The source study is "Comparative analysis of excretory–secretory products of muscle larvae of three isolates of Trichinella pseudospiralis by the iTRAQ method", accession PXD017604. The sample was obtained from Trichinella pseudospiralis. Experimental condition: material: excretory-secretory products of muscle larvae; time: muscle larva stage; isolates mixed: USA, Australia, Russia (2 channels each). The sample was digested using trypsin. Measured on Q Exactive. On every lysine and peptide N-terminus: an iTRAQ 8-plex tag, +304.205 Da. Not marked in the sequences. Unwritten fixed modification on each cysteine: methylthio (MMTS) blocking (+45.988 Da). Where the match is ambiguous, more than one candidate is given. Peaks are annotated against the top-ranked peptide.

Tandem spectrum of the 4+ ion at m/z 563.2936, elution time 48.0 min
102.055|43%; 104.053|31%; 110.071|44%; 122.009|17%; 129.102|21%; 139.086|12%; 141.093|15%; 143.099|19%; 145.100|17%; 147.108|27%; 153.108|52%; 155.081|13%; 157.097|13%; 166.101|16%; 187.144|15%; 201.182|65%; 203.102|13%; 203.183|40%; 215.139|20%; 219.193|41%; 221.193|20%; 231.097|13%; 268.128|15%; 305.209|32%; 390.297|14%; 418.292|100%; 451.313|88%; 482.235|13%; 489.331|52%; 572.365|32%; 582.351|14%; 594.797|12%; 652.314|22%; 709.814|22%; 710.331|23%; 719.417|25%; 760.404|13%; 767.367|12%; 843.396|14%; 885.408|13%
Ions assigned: 451.313 = y1, 582.351 = y2, 885.408 = y5, 594.797 = y7^2, 652.314 = y8^2, 709.814 = y9^2, 418.292 = b1, 489.331 = b2, 719.417 = b4, 760.404 = b11^2, 572.365 = b3-18, 390.297 = a1, 102.055 = Imm-E, 104.053 = Imm-M, 305.209 = tag ion
Match: LATELDDRFPGCMK
Match probability: 0.99
Mods: only the fixed ones
Precursor error: -0.7 ppm
Share of listed intensity explained: 47%
Cleavages seen: 10 of 13
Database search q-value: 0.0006
From protein: Phosphoenolpyruvate carboxykinase [GTP] (PEPCK, A0A0V1DZG1)
Species: Trichinella pseudospiralis
Measured neutral mass: 2249.145 Da